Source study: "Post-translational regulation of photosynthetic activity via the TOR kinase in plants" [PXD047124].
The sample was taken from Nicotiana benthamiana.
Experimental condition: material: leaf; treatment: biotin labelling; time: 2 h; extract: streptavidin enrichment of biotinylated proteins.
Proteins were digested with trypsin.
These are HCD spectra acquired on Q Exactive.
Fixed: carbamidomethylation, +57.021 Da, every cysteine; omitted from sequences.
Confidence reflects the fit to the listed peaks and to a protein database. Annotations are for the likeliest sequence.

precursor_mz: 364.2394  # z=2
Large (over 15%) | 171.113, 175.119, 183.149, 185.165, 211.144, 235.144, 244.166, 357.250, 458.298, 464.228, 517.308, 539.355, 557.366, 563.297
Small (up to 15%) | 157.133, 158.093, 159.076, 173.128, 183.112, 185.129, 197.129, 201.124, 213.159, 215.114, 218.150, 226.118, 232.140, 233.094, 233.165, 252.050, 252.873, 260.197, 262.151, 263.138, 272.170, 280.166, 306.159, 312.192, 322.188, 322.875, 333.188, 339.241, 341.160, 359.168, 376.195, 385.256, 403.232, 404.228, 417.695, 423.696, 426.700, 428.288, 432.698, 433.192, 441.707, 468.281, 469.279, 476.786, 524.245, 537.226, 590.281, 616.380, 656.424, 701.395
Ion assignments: y2 +LK at 260.197; y3 +P at 357.250; y4 +T at 458.298; y5 +V at 557.366; b2 +AV at 171.113; b5 +VTP at 468.281; y3-H2O at 339.241; y5-H2O at 539.355; int TPL at 312.192
Likeliest peptide: AVVTPLK, probability 98%
Modifications: none; Monoisotopic mass: 726.4640 Da; Explained intensity: 31%; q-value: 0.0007; Measured neutral mass: 726.464 Da; Order not shown by the fragments: A1-V2, L6-K7